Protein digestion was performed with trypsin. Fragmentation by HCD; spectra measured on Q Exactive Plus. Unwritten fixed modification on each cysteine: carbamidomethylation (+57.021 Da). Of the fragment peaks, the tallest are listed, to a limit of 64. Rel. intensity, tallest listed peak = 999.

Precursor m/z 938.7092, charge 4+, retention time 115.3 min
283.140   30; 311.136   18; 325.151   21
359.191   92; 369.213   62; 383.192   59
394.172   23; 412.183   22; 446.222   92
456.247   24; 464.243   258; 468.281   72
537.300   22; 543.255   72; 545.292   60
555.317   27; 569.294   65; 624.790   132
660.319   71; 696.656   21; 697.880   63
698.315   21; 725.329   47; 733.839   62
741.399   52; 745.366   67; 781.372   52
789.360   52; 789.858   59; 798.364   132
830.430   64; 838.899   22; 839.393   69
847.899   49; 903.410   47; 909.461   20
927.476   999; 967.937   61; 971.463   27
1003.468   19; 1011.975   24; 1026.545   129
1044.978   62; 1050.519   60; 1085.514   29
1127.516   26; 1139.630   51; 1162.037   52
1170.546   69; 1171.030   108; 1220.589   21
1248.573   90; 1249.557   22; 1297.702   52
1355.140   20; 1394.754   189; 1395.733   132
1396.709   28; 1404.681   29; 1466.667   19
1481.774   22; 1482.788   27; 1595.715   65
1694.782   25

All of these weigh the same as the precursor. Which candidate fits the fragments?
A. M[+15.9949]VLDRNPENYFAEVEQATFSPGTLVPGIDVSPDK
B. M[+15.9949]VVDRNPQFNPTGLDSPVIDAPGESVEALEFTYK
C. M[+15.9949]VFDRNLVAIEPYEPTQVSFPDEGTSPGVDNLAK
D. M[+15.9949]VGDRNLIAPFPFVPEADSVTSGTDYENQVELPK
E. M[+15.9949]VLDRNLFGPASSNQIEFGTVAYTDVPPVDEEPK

Which one? A, M[+15.9949]VLDRNPENYFAEVEQATFSPGTLVPGIDVSPDK. The counts of b and y ions that match are 28 for A, 0 for B, 1 for C, 0 for D and 2 for E.

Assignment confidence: 0.99
Fragment annotation:
- 359.191: y3
- 369.213: internal-PGTL
- 383.192: internal-PGID
- 446.222: y4
- 464.243: y9²⁺
- 468.281: internal-PGTLV
- 543.255: b9²⁺
- 545.292: y5
- 569.294: internal-PGIDVS
- 624.790: b10²⁺
- 660.319: y6
- 697.880: y14²⁺
- 698.315: b11²⁺
- 725.329: b12-NH3²⁺
- 733.839: b12²⁺
- 741.399: y15²⁺
- 745.366: b6
- 789.360: b13-H2O²⁺
- 789.858: b13-NH3²⁺
- 798.364: b13²⁺
- 830.430: y8
- 838.899: b14-H2O²⁺
- 839.393: b14-NH3²⁺
- 847.899: b14²⁺
- 903.410: b15-H2O²⁺
- 909.461: y9-H2O
- 927.476: y9
- 967.937: b16-NH3²⁺
- 971.463: b8
- 1011.975: b17²⁺
- 1026.545: y10
- 1085.514: b9
- 1127.516: b19-NH3²⁺
- 1139.630: y11
- 1170.546: b20-H2O²⁺
- 1171.030: b20-NH3²⁺
- 1248.573: b10
- 1297.702: y13
- 1355.140: b24-NH3²⁺
- 1394.754: y14
- 1404.681: b25-NH3²⁺
- 1466.667: b12
- 1481.774: y15
- 1482.788: y15 iso1
- 1595.715: b13
- 1694.782: b14